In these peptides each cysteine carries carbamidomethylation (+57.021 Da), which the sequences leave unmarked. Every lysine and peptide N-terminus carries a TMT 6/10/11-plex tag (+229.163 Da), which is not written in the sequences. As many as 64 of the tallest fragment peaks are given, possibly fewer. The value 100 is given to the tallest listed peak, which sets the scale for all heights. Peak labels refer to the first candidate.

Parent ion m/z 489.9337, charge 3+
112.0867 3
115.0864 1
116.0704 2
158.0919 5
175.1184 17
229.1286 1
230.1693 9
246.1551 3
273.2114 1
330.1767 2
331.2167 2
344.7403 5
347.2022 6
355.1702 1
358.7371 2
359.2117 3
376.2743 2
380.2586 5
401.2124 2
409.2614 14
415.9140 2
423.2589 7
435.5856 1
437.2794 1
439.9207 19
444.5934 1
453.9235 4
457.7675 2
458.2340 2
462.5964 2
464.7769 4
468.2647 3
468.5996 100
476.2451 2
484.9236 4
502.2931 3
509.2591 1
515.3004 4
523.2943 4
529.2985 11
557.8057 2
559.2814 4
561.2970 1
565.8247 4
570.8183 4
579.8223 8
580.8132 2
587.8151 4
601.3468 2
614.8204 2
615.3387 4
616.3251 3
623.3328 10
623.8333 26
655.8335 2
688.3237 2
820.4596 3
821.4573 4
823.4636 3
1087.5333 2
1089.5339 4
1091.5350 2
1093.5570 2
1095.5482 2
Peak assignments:
y1 +R	175.12
y2 +A	246.16
y3 +T	347.20
y4 +E	476.25
b1 +E	359.21
b2++ +K	358.74
b3++ +E	423.26
b5++ +M(ox)E	561.30
y1-NH3	158.09
y2-NH3	229.13
y3-NH3	330.18
y4-H2O	458.23
y5-CH4SO	559.28
y6-CH4SO	688.32
a1	331.22
prec-CH4SO+++	468.60
immonium R-NH3	112.09
whole tag	230.17
Rank 1: EKEM(ox)ETAR
Confidence: 90%
Precursor mass error: -0.8 ppm
Measured neutral mass: 1466.779 Da
Order not fixed by the main ion series: none

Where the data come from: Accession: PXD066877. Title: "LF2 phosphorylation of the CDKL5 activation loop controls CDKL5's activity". In terms of species, the sample is from Chlamydomonas reinhardtii. Sample conditions: method: TMT 6-plex, Q Exactive Plus. Enzyme: trypsin. Fragmentation by HCD.